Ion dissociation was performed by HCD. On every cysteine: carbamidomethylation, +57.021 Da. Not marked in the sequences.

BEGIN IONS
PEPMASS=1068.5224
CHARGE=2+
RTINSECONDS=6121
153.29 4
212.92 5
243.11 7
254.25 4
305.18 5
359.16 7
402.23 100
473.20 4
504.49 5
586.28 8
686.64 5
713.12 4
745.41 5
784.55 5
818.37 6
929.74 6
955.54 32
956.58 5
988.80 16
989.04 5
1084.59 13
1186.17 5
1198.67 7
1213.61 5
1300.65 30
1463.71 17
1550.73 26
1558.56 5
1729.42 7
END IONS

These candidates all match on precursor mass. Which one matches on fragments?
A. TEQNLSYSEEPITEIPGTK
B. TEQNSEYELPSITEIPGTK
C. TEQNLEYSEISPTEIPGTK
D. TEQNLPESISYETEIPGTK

Final answer: A, TEQNLSYSEEPITEIPGTK. Count the b and y ions that match: 10 for A, 5 for B, 6 for C and 6 for D.

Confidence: very strong
Interpreted peaks: 243.11 int(QN); 305.18 y3; 359.16 b3; 402.23 y4; 473.20 b4; 586.28 b5; 745.41 y7; 818.37 b7-18; 955.54 y9; 1084.59 y10; 1300.65 y12; 1463.71 y13